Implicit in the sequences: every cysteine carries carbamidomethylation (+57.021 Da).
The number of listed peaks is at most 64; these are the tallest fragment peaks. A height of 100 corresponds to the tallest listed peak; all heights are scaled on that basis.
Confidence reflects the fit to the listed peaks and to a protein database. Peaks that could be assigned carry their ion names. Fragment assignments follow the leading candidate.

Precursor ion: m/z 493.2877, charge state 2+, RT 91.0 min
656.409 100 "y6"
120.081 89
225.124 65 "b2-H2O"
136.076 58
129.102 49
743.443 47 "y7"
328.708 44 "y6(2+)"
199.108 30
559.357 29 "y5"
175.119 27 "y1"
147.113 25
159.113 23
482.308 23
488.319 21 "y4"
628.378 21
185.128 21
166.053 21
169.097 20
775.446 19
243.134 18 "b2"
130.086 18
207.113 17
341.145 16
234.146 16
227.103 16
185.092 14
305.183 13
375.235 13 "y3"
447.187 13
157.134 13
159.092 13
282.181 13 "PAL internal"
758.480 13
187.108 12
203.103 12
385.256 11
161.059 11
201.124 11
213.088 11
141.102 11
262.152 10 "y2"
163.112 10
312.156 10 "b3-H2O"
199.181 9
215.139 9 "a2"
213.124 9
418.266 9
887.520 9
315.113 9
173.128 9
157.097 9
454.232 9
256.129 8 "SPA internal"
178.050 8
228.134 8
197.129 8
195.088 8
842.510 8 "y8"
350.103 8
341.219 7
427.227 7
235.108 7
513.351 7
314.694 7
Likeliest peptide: (+42.01)-TVSPALISR
Posterior probability: 90%
Not ruled out: n/a
Molecular formula: C43H76N12O14
Theoretical neutral mass: 984.5604 Da
Error: +0.5 ppm
Explained intensity: 35%
Bonds covered: 8 of 8
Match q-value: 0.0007
From protein: Cullin-associated NEDD8-dissociated protein 1 (CAND1, Q86VP6)
Position in protein: 374-382
Taxon: Homo sapiens
Precursor neutral mass: 984.561 Da

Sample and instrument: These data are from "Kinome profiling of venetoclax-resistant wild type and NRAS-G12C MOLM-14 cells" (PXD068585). Organism(s): Homo sapiens. Recorded for this sample: strain: MOLM-14; material: cells; genotype: NRAS G12C; extract: multiplexed kinase inhibitor bead enrichment. Digestion: trypsin. Instrument: Q Exactive HF (fragmentation by HCD).